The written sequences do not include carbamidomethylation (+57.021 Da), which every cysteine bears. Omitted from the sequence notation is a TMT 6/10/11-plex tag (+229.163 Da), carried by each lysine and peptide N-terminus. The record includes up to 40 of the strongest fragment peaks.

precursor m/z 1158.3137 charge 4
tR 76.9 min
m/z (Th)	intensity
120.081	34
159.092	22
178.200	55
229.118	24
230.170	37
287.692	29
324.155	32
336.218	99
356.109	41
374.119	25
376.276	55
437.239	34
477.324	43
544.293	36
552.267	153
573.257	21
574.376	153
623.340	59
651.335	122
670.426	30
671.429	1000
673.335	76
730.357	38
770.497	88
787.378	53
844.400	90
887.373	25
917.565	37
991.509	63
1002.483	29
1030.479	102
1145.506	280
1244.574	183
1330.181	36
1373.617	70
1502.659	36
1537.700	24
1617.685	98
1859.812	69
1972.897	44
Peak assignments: 376.28 [y_1 +K]; 477.32 [y_2 +T]; 574.38 [y_3 +P]; 287.69 [y_3++]; 671.43 [y_4 +P]; 336.22 [y_4++]; 770.50 [y_5 +V]; 917.57 [y_6 +F]; 544.29 [b_3 +GQE]; 673.34 [b_4 +E]; 730.36 [b_5 +G]; 787.38 [b_6 +G]; 844.40 [b_7 +G]; 1030.48 [b_8 +W]; 1145.51 [b_9 +D]; 1244.57 [b_10 +V]; 1373.62 [b_11 +E]; 1502.66 [b_12 +E]; 1617.69 [b_13 +D]; 1859.81 [b_15 +LE]; 1972.90 [b_16 +L]; 1002.48 [a_8]; 229.12 [VE internal]; 324.16 [PPE internal]; 356.11 [EED-H2O internal]; 374.12 [EED internal]; 437.24 [ELPP internal]; 552.27 [PPELD internal]; 651.34 [PPELDV internal]; 120.08 [immonium F]; 159.09 [immonium W]; 230.17 [intact tag]
Peptide call: GQEEGGGWDVEEDLELPPELDVPSGVSGSAEDGFFVPPTK (high, 90%)
Modifications: only the fixed ones | Formula: C200[13C]8H311N45[15N]2O72 | Theoretical neutral mass: 4629.2328 Da | Explained intensity: 91% | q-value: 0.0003 | Source protein: Coatomer subunit alpha (Copa, Q8CIE6) | Residues: 873-912 | Precursor neutral mass: 4629.226 Da | Order not shown by the fragments: G1-E3, L14-E15, P17-F34

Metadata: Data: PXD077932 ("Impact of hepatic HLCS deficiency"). The specimen is from Mus musculus. Recorded for this sample: run type: fraction series; material: liver; genotype: Hlcs floxed; time: 24 h fasted; tmt mix: eGFP-injected control and iCre-injected Hlcs liver knockout; fraction: 18. Enzyme: trypsin. Spectra from Orbitrap Fusion Lumos, fragmentation method HCD.